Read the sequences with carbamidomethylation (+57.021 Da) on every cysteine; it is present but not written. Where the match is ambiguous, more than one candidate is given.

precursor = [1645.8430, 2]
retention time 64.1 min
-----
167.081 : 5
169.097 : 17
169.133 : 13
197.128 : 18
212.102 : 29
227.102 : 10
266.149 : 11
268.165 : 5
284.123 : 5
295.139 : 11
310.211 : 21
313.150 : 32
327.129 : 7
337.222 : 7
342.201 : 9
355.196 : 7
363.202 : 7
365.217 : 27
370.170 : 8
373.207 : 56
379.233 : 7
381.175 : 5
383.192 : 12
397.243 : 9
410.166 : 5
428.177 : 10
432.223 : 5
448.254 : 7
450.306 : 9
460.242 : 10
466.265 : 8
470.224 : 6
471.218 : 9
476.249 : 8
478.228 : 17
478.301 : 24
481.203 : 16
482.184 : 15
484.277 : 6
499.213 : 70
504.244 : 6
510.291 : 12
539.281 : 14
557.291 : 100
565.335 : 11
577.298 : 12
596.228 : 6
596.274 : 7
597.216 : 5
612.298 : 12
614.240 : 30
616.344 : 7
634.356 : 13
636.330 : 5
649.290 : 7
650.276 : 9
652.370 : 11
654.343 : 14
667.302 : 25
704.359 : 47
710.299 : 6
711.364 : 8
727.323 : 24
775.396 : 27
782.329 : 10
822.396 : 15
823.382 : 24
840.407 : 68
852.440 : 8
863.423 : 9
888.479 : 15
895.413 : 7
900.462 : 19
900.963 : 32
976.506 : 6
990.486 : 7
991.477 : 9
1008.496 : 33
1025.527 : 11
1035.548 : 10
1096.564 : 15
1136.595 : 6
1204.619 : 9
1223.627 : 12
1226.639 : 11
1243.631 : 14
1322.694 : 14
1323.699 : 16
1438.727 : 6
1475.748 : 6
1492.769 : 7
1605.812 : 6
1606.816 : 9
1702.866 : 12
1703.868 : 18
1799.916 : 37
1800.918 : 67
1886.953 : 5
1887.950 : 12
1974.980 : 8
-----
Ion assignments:
y3+	373.207
y4+	460.242
y5+	557.291
y6+	704.359
y7+	775.396
y8+	888.479
y9+	1035.548
y10+	1136.595
y11+	1223.627
y12+	1322.694
y15+	1605.812
y16+	1702.866
y17+	1799.916
y17++	900.462
y18+	1886.953
b3+	342.201
b6+	654.343
b7+	711.364
b8+	840.407
b10+	1008.496
b12+	1204.619
y3-H2O+	355.196
y5-H2O+	539.281
b6-H2O+	636.330
b8-H2O+	822.396
b8-NH3+	823.382
b10-H2O+	990.486
b10-NH3+	991.477
int(PAP)	266.149
int(APV)	268.165
int(GEP)	284.123
int(PNT-H2O)	295.139
int(PVL)	310.211
int(PNT)	313.150
int(DPN)	327.129
int(PPPA)	363.202
int(PAPV)	365.217
int(PNTG)	370.170
int(PPAD)	381.175
int(PADV)	383.192
int(PVLS)	397.243
int(DPNT)	428.177
int(PADVS)	470.224
int(PPPAD)	478.228
int(PAPVL)	478.301
int(PVLSS)	484.277
int(PNTGE)	499.213
int(PAPVLS)	565.335
int(PPPADV)	577.298
y17++ 13C	900.963
y12+ 13C	1323.699
y15+ 13C	1606.816
y16+ 13C	1703.868
y17+ 13C	1800.918
y18+ 13C	1887.950
Leading candidate: ILDPNTGEPAPVLSSPPPADVSTFLAFPSPEK - 99%
Modifications: none | Calculated mass: 3289.6758 Da | Bonds covered: 20 of 31 | Protein: Ran GTPase-activating protein 1 (RANGAP1, P46060) | Protein positions: 414-445 | Observed mass: 3289.671 Da

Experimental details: The sample was obtained from Homo sapiens. Conditions of this sample: strain: HEK293; material: cells; extract: total proteome; method: SILAC labelling; fraction: 05. The proteins had been digested by trypsin. Note that fragmentation was by HCD.